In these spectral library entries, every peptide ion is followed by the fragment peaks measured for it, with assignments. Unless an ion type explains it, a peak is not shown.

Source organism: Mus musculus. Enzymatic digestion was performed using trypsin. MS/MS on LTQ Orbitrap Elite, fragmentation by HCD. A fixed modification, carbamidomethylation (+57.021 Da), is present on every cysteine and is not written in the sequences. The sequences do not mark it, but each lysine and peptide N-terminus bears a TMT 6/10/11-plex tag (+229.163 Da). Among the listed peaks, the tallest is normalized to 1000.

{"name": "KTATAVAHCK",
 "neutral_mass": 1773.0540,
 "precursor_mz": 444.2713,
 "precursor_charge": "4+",
 "peakList": {"110.071": [1000, "imm H"],"133.043": [43, "imm C(cam)"],"181.109": [33, "internal AH-CO"],"209.104": [42, "internal AH"],"230.171": [547, "tag ion"],"298.098": [30, "internal HC"],"337.187": [89, "y3++"],"376.276": [264, "y1"],"380.261": [90, "b3++"],"421.778": [63, "b4-H2O++"],"430.785": [274, "b4++"],"466.303": [397, "b5++"],"515.838": [137, "b6++"],"516.339": [166, "b6++ iso1"],"536.307": [443, "y2"],"551.357": [75, "b7++"],"551.859": [76, "b7++ iso1"],"673.366": [60, "y3"],"744.405": [38, "y4"],"931.602": [35, "b5"]}}
Match probability: 99%